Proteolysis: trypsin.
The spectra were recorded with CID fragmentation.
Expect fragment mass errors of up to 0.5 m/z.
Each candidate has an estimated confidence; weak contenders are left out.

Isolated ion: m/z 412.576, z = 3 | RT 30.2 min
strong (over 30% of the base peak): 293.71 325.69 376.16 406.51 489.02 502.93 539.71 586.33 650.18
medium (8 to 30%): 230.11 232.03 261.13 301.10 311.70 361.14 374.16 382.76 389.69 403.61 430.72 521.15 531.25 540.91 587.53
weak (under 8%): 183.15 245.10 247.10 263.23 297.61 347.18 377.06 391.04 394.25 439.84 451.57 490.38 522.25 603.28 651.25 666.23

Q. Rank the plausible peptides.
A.
1. [TMT6plex]-M[Oxidation]SGEPIK[TMT6plex] | fairly confident, 90%

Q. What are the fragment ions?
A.
245.10  y2^2
261.13  b3^2
293.71  y3^2
325.69  b4^2
374.16  b5^2
376.16  y1
406.51  precursor-H2O^3
430.72  b6^2 or y6^2
521.15  b3
522.25  b3+i
586.33  y3
587.53  y3+i
650.18  b4
651.25  b4+i

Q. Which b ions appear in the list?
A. b3, b4 and b5.

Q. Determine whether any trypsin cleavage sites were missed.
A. No missed cleavages.

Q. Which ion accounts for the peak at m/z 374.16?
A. m/z 374.16 is b5^2: the first 5 residues (MSGEP), charge 2+.

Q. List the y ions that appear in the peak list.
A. y1, y2 and y3.